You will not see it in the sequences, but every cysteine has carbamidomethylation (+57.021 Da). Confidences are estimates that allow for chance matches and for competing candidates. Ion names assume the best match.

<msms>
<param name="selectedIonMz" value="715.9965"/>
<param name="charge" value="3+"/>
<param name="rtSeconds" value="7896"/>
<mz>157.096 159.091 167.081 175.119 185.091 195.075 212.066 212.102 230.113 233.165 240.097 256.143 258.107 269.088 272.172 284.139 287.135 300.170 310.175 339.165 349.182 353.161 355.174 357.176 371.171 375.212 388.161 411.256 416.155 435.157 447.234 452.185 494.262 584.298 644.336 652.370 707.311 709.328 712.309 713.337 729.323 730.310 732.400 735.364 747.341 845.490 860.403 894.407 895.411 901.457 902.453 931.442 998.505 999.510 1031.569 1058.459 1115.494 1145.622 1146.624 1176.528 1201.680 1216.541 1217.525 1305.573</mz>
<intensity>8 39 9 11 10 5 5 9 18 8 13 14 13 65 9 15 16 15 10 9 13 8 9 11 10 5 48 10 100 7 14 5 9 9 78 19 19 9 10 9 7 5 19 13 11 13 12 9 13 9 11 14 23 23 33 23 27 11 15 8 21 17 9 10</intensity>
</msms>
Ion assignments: 159.091 (Imm-W); 230.113 (a2); 240.097 (b2-H2O); 258.107 (b2); 284.139 (y4-NH3 2+); 310.175 (y2); 339.165 (b3-H2O); 357.176 (b3); 447.234 (y3); 584.298 (y4); 709.328 (b6-H2O); 713.337 (y5); 860.403 (y6); 895.411 (y14 2+); 931.442 (y7)
Best candidate: QEVPSWLEN[Deamidated]MAFEHHYK (20%); alternatively QEVPSWLENMAFEHHYK picked at isotope +1 (10%)

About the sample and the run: The biological material was derived from Mus musculus. The study asks how Anks3 mediates cilia-dependent polycystin signaling in the kidney. Anks3 was immunoprecipitated from primary kidney cell cultures of an inducible Pkd1 conditional mouse line, with (Pkd1 knockout) or without (wild type) in vitro doxycycline induction, three mice each. The Anks3 interactors and phosphorylation changes were compared by label-free proteomics. Experimental condition: strain: Pkd1 flox/flox; Pax8rtTA; TetOCre; material: primary kidney cell culture; extract: anti-Anks3 immunoprecipitate, 75 kDa gel band. enzyme=trypsin. The mass spectrometer was Q Exactive Plus.